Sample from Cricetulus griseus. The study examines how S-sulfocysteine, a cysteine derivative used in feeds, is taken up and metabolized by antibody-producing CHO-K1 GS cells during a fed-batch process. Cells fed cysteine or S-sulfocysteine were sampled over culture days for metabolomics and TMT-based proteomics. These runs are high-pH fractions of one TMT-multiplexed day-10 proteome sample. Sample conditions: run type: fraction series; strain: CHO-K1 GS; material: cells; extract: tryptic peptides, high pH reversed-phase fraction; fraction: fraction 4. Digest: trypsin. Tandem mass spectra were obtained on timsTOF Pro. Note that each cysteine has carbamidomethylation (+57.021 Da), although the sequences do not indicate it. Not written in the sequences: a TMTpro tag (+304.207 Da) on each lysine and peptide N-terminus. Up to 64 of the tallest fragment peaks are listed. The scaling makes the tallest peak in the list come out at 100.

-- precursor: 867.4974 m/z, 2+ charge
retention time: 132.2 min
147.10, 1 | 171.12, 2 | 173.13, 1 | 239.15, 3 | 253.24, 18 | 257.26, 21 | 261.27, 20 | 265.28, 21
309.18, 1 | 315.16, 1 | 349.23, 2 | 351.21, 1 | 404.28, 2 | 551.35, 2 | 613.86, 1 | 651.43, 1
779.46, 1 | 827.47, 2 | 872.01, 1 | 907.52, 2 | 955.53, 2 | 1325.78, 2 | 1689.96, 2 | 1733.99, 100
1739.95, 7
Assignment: VFVEQPTPFLPR
Probability correct: 0.85
Other contenders: -
Modified residues: only the fixed ones; Elemental formula: C77[13C]7H129N17[15N]2O20; Precursor error: -2.0 ppm; Cleavages seen: 4 of 11; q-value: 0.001; From protein: procollagen-lysine 5-dioxygenase (A0A8C2MCH2); Residues: 306-317; Organism: Cricetulus griseus; Measured neutral mass: 1732.980 Da; Specificity: one end was not made by the enzyme; Residues whose order the peaks leave open: V3-E4, P6-R12
Matched peaks: 404.28 (b1), 551.35 (b2), 779.46 (b4), 827.47 (y7), 907.52 (b5), 955.53 (y8), 1733.99 (parent)